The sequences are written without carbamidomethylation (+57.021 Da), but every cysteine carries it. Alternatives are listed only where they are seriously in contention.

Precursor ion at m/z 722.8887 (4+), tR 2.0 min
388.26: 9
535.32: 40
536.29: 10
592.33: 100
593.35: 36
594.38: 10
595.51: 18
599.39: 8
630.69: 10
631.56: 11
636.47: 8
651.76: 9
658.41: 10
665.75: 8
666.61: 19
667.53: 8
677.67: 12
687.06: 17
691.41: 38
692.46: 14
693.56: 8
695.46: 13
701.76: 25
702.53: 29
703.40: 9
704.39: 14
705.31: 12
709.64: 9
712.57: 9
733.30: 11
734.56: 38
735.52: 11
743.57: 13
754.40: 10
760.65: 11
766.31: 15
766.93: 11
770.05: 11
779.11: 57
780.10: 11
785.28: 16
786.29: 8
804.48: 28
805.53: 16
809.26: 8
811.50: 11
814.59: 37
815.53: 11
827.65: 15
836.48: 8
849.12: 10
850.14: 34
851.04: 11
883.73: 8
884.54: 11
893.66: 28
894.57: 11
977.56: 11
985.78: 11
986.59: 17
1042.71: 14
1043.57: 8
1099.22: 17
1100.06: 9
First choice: IIGSGVGGITETDATLAAASNAILVGFNVR at M+1, 0.55; alternatively IIGSGVGGITETDATLAAASN[Deamidated]AILVGFNVR, 0.30
Measured neutral mass: 2887.526 Da (M+1 peak)
Assignments (first sequence):
- 388.26: y3
- 535.32: y4
- 536.29: y4 M+1
- 592.33: y5
- 593.35: y5 M+1
- 595.51: y11++
- 687.06: b15++
- 691.41: y6
- 692.46: y6 M+1
- 734.56: b16-H2O++
- 743.57: b16++
- 754.40: b9
- 779.11: b17++
- 804.48: y7
- 805.53: y7 M+1
- 809.26: y16++
- 814.59: b18++
- 850.14: b19++
- 1042.71: b23++
- 1099.22: b24++

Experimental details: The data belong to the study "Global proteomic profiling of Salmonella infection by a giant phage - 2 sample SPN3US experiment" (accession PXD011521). Enzyme: trypsin. Acquisition instrument: LTQ Orbitrap Velos. Low-resolution MS/MS; allow 0.5 m/z on fragment masses.